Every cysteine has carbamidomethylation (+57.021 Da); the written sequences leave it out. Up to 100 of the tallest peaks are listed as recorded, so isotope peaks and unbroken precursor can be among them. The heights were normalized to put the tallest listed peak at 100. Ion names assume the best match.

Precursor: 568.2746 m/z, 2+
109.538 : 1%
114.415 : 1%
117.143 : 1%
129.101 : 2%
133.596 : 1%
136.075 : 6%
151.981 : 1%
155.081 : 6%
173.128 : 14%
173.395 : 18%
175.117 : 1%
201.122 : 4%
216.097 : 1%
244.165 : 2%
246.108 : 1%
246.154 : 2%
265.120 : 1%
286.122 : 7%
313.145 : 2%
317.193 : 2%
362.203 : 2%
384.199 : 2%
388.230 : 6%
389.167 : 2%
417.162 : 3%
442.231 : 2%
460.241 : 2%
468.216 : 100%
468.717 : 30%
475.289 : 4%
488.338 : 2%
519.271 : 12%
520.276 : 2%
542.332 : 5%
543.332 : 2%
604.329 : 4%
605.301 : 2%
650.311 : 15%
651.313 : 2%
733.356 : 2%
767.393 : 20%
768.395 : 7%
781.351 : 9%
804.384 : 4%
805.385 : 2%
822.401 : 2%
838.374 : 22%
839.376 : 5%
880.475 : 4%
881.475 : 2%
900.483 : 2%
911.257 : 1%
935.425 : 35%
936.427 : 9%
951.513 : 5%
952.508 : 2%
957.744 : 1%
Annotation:
155.081	internal PG
173.128	a2
175.117	y1
201.122	b2
246.154	y2
286.122	internal PGM
317.193	y3
388.230	y4
417.162	internal PGMM
468.216	y9++
468.717	y9++ 13C
519.271	y5
520.276	y5 13C
650.311	y6
651.313	y6 13C
781.351	y7
838.374	y8
839.376	y8 13C
935.425	y9
936.427	y9 13C
Possible identities: {"SLPGMMMAAAR": 0.99}
Calculated mass: 1134.5348 Da
Error: -0.1 ppm
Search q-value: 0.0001
From protein: Dihydroxy-acid dehydratase (ilvD, A0A0D8FWM1)
Position in protein: 130-140
Protein's organism: Ferrimicrobium acidiphilum
Observed mass: 1134.535 Da
Order not fixed by the main ion series: S1-L2
Further peaks fit a co-eluting peptide: SGTLTYQALYELSQK, charge 3, m/z 567.96; its peaks: b3 246.108, y3 362.203, b5 460.241, y4 475.289, y5 604.329, y6 767.393, b8 822.401, y7 880.475, y8 951.513

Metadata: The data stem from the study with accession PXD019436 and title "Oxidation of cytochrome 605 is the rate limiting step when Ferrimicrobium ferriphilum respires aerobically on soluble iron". Taxon: Ferrimicrobium acidiphilum DSM 19497. Sample details: run type: fraction series; strain: DSM 19497; material: cells; fraction: basic reverse phase fraction 12. Proteins were proteolysed with trypsin. Instrument: Orbitrap Fusion; fragmentation: HCD.